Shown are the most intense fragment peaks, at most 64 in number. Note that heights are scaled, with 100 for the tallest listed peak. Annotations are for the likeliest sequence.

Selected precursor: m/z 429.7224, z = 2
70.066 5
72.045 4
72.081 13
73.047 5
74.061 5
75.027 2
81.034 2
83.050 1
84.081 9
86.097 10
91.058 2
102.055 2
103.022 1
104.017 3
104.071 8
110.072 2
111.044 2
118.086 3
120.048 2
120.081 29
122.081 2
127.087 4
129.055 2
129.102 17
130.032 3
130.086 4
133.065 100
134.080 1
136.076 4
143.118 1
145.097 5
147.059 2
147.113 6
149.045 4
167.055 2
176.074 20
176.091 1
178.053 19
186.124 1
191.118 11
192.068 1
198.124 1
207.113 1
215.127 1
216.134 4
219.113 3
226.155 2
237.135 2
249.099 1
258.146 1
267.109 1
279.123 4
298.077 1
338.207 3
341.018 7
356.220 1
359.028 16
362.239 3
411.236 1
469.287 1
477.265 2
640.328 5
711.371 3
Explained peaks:
84.081,imm. K-NH3
120.081,imm. F
129.102,y1-H2O
130.086,y1-NH3
136.076,imm. Y
147.113,y1
191.118,a2
219.113,b2
362.239,y3
477.265,y4
640.328,y5
711.371,y6
Ranked matches:
1. FAYDSKK (likely, 80%)
2. none of these (long shot, 20%)
Observed mass: 857.430 Da

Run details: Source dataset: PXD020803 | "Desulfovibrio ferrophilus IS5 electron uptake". The sample is from Desulfovibrio ferrophilus. The study looks for proteins that may take part in cathodic electron uptake by the iron-corroding sulfate reducer Desulfovibrio ferrophilus IS5. Whole-cell proteomes were profiled. The sample: strain: IS5; material: whole cells. Enzyme used for proteolysis: trypsin. The instrument in this experiment was Q Exactive HF.